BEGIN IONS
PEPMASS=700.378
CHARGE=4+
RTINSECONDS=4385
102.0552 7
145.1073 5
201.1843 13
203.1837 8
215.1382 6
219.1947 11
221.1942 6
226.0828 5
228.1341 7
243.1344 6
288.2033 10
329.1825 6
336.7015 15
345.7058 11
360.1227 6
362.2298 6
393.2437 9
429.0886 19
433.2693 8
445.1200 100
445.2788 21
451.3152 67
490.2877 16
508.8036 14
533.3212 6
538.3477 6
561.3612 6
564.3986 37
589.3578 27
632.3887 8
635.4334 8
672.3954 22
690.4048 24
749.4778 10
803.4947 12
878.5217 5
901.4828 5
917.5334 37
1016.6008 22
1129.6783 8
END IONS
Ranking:
  [+304.2054]-GAGVTLNVLEM[+15.9949]TADDLENALK[+304.2054]	good, 90%
Formula: C106[13C]14H204N30[15N]2O41S
Explained intensity: 55%
Ion assignments: 102.06 (E immonium), 215.14 (int TL), 228.13 (int LN), 243.13 (int LE), 329.18 (int TLN), 362.23 (b1), 433.27 (b2), 451.32 (y1), 490.29 (b3), 561.36 (a4), 564.40 (y2), 589.36 (b4), 635.43 (y3), 672.40 (b5-H2O), 690.40 (b5), 749.48 (y4), 803.49 (b6), 878.52 (y5), 917.53 (b7), 1016.60 (b8), 1129.68 (b9)

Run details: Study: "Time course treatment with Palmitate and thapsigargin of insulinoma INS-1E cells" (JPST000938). organism=Rattus rattus. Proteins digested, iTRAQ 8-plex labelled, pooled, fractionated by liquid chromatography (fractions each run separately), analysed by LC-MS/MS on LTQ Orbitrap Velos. The sample: material: INS-1E insulinoma cells; strain: INS-1E. Proteins were subjected to digestion with trypsin. The instrument was LTQ Orbitrap Velos, and the fragmentation method was HCD.